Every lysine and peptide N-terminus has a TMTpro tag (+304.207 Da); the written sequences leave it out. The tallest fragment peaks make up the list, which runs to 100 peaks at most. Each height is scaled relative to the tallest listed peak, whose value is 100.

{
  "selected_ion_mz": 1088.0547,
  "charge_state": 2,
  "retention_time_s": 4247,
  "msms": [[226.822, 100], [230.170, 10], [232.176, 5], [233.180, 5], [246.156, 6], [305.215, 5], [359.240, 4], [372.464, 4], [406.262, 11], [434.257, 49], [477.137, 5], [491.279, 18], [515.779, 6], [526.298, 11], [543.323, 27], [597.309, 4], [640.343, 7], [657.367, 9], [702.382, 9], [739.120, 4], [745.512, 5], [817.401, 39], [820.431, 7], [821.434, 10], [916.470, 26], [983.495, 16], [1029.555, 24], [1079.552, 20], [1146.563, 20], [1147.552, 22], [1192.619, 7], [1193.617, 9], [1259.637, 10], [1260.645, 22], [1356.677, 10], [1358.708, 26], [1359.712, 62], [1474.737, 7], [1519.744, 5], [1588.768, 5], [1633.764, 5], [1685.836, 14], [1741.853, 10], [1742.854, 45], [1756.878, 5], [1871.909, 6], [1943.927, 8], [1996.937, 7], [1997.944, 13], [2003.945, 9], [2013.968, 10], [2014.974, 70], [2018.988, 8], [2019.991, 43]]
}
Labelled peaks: {"y2": 246.156, "y3": 359.240, "y5": 543.323, "y6": 657.367, "y7": 820.431, "y8": 983.495, "y9": 1146.563, "y10": 1259.637, "y11": 1358.708, "y15": 1741.853, "b1": 434.257, "b2": 491.279, "b5": 817.401, "b6": 916.470, "b7": 1029.555, "b8": 1192.619, "y5-NH3": 526.298, "y6-NH3": 640.343, "a1": 406.262, "precursor-NH3²⁺": 1079.552, "whole tag": 305.215, "b8 iso1": 1193.617}
Possible peptides:
1) EGPNDVIYYYNPSIAR | 99%
Molecular formula: C93[13C]7H148N22[15N]2O30
Calculated monoisotopic mass: 2174.0969 Da

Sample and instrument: The protease used was trypsin. Which instrument? Orbitrap Fusion Lumos.